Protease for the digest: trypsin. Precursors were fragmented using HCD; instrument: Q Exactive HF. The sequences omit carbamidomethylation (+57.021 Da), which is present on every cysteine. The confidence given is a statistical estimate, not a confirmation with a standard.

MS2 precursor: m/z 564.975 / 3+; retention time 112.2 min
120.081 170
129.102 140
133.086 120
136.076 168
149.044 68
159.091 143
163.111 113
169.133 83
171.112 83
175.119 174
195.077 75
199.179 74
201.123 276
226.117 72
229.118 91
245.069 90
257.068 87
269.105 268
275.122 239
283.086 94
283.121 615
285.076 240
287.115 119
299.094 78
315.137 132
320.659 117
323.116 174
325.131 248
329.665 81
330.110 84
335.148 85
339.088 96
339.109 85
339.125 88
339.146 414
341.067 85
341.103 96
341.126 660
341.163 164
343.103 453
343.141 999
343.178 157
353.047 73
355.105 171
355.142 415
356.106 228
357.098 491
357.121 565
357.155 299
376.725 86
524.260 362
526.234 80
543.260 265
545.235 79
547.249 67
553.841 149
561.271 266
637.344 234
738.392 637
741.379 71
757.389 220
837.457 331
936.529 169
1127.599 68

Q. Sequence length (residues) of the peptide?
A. 14 residues in total.

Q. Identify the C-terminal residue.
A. It is arginine (R).

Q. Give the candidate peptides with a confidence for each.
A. QM[+15.9949]ALTPVVVTLWYR
Confidence: confident
Next best: none close

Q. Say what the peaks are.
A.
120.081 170 ?
129.102 140 ?
133.086 120 ?
136.076 168 Y immonium
149.044 68 ?
159.091 143 W immonium
163.111 113 ?
169.133 83 ?
171.112 83 ?
175.119 174 y1
195.077 75 ?
199.179 74 ?
201.123 276 ?
226.117 72 ?
229.118 91 ?
245.069 90 ?
257.068 87 ?
269.105 268 ?
275.122 239 ?
283.086 94 ?
283.121 615 ?
285.076 240 ?
287.115 119 ?
299.094 78 ?
315.137 132 ?
320.659 117 ?
323.116 174 ?
325.131 248 ?
329.665 81 ?
330.110 84 b3-NH3
335.148 85 ?
339.088 96 ?
339.109 85 ?
339.125 88 ?
339.146 414 ?
341.067 85 ?
341.103 96 ?
341.126 660 ?
341.163 164 ?
343.103 453 ?
343.141 999 ?
343.178 157 ?
353.047 73 ?
355.105 171 ?
355.142 415 ?
356.106 228 ?
357.098 491 ?
357.121 565 ?
357.155 299 ?
376.725 86 ?
524.260 362 y3
526.234 80 ?
543.260 265 b5-H2O
545.235 79 ?
547.249 67 ?
553.841 149 ?
561.271 266 b5
637.344 234 y4
738.392 637 y5
741.379 71 ?
757.389 220 b7
837.457 331 y6
936.529 169 y7
1127.599 68 ?

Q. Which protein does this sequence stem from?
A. Cyclin-dependent kinase 4 (CDK4, P11802), residues 168 to 181.

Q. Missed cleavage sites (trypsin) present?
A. No missed cleavages.

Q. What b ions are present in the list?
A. b5 and b7.

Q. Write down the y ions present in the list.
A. y1, y3, y4, y5, y6 and y7.